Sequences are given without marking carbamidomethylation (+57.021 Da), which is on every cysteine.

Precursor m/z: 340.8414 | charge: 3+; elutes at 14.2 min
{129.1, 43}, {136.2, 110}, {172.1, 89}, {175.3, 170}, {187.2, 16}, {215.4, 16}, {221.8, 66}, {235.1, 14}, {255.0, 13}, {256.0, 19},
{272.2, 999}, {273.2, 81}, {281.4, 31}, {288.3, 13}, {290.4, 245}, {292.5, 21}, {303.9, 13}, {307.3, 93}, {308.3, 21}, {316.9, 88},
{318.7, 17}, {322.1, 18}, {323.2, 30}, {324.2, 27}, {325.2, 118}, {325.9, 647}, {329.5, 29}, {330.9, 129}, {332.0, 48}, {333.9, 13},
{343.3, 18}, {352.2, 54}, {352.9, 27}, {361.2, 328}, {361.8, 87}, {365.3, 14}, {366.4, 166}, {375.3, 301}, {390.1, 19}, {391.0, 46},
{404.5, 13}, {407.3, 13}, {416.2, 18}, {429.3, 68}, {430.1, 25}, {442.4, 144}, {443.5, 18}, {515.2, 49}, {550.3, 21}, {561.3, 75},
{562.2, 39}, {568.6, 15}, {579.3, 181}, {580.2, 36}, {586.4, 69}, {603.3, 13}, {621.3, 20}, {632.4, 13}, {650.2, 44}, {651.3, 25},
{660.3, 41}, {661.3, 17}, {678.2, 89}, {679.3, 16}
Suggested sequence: YKN(+0.98)GDVAPR
Reliability: firm, 98%
Matched intensity: 56%; Bond coverage: 5 of 8; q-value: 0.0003; Order not shown by the fragments: K2-D5
Peak annotations:
* 272.2 = y(2)
* 375.3 = b(7) 2+
* 290.4 = b(5) 2+
* 579.3 = b(5)
* 175.3 = y(1)
* 366.4 = b(7)-H2O 2+
* 442.4 = y(4)
* 330.9 = b(6)-H2O 2+
* 325.2 = y(3)-H2O
* 136.2 = Y immonium
* 678.2 = b(6)
* 172.1 = y(3) 2+
* 561.3 = b(5)-H2O
* 429.3 = y(8) 2+
* 221.8 = y(4) 2+
* 580.2 = b(5) iso1
* 443.5 = y(4) iso1
* 679.3 = b(6) iso1

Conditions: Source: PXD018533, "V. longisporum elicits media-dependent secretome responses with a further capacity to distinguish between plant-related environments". Sample species: Verticillium longisporum. The sample: strain: Vl43; material: culture supernatant (exoproteome); medium: simulated xylem medium; time: 4 days in test medium after 4 days pre-culture. The peptides come from proteins digested with trypsin. Setup: LTQ Orbitrap Velos, CID. Low-resolution MS/MS; allow 0.5 m/z on fragment masses.